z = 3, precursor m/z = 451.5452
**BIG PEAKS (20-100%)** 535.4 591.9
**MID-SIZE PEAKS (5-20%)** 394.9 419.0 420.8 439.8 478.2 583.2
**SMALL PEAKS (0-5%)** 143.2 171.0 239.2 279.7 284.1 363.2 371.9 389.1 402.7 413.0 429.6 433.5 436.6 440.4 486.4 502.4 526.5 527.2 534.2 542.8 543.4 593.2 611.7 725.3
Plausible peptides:
* GLLNDDS[Phospho]PTGKR - very high
Mods: phosphorylation on S7
Molecular formula: C52H90N17O23P
Calculated monoisotopic mass: 1351.6133 Da
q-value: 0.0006
Annotated peaks: 363.2 is y6^2+, 420.8 is y7^2+, 478.2 is y8^2+, 535.4 is y9^2+, 591.9 is y10^2+, 394.9 is y10^3+, 171.0 is b2, 284.1 is b3, 486.4 is y9-H3PO4^2+, 542.8 is y10-H3PO4^2+

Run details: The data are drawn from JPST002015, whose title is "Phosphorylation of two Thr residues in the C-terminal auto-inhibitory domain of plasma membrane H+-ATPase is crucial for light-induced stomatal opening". Taxonomy: Arabidopsis thaliana. Guard cell protoplasts stopped with TCA; urea lysis, reduction/alkylation, Lys-C/trypsin digestion, phosphopeptide enrichment by HAMMOC (lactic acid-modified titania); nanoLC-MS/MS on C18, LTQ-Orbitrap, DDA top-10. Sample conditions: material: guard cell protoplasts; extract: phosphopeptides (HAMMOC enrichment). The peptides result from digestion with trypsin. MS used: LTQ Orbitrap. Expect fragment mass errors of up to 0.5 m/z.